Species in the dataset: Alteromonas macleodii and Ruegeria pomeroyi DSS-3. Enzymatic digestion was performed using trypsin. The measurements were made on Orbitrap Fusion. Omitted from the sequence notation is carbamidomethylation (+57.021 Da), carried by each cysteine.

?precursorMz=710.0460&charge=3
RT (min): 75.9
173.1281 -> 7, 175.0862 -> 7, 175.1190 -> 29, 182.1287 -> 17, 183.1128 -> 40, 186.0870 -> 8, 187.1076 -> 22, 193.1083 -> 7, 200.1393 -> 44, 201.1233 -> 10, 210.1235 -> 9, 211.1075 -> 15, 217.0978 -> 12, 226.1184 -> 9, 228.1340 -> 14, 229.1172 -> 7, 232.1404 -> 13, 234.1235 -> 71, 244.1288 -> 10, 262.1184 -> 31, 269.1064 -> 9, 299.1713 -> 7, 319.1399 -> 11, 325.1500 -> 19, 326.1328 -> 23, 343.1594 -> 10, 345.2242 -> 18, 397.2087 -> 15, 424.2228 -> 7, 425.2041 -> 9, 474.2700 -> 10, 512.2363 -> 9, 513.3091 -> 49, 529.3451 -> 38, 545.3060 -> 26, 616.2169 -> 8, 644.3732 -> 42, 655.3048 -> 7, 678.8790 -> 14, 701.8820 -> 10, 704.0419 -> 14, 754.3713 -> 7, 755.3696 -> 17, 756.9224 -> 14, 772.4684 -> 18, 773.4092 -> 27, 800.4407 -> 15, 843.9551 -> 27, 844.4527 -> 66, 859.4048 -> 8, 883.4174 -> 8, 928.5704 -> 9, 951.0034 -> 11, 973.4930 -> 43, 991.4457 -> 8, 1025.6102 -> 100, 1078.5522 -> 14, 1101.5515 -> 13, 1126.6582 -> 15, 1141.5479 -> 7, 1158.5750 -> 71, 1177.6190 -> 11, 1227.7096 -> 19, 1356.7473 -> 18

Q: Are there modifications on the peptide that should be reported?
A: No modifications to list.

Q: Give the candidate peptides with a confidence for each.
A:
1. QVDVSSGVETTPGVKDAGLIR	99%

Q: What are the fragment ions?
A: 175.12 [y(1)], 187.11 [internal-VS], 200.14 [a(2)], 201.12 [internal-VE-CO], 210.12 [b(2)-H2O], 211.11 [b(2)-NH3], 228.13 [b(2)], 229.12 [internal-VE], 244.13 [internal-KD], 325.15 [b(3)-H2O], 326.13 [b(3)-NH3], 343.16 [b(3)], 424.22 [b(4)-H2O], 425.20 [b(4)-NH3], 512.24 [b(5)-NH3], 513.31 [y(10)++], 529.35 [y(5)], 644.37 [y(6)], 655.30 [b(7)-H2O], 678.88 [y(13)++], 704.04 [precursor-H2O+++], 754.37 [b(8)-H2O], 756.92 [y(15)++], 772.47 [y(7)], 800.44 [y(16)++], 843.96 [y(17)++], 883.42 [b(9)-H2O], 951.00 [y(19)++], 1025.61 [y(10)], 1126.66 [y(11)], 1227.71 [y(12)], 1356.75 [y(13)]
Probably mixed in: NFGQEAEVAEIGR (2+), giving 232.14 [y(2)], 262.12 [b(2)], 319.14 [b(3)], 345.22 [y(3)], 474.27 [y(4)], 545.31 [y(5)], 844.45 [y(8)], 973.49 [y(9)], 1101.55 [y(10)], 1158.58 [y(11)]